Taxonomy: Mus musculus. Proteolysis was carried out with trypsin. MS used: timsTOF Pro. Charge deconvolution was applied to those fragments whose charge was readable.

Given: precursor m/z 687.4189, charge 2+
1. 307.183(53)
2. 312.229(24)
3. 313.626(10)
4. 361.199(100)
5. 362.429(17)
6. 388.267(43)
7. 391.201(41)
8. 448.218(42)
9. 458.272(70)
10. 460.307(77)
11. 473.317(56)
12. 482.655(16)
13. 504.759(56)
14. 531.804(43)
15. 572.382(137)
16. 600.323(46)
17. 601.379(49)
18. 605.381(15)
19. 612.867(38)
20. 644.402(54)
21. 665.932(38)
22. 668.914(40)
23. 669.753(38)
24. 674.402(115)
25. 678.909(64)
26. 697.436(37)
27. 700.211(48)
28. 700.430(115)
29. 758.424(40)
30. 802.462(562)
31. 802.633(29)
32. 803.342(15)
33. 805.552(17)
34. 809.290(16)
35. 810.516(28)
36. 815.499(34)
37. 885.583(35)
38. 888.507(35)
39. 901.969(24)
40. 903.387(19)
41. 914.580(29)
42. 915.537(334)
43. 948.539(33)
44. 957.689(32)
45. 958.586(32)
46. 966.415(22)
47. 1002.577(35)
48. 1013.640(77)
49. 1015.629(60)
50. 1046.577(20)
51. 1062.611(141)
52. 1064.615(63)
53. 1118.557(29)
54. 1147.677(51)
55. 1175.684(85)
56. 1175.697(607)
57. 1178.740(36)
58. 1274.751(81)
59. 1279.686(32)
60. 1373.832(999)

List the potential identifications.
VVLFLQK[hydroxyisobutyryl]VWR
Est. probability: 0.90

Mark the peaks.
b3	312.229
y2	361.199
y6(2+)	458.272
y7(2+)	531.804
b5	572.382
y4	674.402
prec-NH3(2+)	678.909
b6	700.430
y5	802.462
b7	914.580
y6	915.537
b8	1013.640
y7	1062.611
y8	1175.697
y9	1274.751
prec	1373.832

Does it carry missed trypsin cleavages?
Count: 0.

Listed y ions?
y2, y4, y5, y6, y7, y8 and y9.

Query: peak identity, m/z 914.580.
The signal at m/z 914.580 is annotated b7: the first 7 residues (VVLFLQK), charge 1+.

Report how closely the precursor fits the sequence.
The expected m/z is 687.4188, making the error +0.1 ppm.